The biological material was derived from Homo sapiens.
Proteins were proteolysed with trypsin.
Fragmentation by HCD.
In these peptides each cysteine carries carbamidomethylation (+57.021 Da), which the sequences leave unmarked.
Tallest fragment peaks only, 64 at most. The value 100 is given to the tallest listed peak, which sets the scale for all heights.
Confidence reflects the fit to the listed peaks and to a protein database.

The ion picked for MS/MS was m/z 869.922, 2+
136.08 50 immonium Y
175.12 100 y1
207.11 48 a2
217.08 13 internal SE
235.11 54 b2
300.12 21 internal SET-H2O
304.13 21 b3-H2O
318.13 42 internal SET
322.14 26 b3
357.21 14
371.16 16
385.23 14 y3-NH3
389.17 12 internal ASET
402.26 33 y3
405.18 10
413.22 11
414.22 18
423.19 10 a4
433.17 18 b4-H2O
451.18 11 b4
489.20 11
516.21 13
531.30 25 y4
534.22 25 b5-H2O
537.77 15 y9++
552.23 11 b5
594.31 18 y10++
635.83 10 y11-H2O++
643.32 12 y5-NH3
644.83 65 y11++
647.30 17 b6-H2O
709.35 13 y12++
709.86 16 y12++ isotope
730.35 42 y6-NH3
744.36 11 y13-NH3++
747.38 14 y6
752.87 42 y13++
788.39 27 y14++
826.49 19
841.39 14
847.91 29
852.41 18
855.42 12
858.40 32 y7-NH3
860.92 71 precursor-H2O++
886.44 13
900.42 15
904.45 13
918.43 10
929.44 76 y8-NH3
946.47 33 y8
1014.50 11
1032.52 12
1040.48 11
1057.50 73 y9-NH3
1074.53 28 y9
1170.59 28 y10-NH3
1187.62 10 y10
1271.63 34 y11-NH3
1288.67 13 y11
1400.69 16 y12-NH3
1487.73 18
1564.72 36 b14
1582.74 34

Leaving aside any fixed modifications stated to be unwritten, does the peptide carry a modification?
No reportable modification.

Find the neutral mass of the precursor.
1737.829 Da, from (m/z − 1.00728) × 2.

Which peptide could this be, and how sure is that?
YASETLQAQSEEARR [0.99]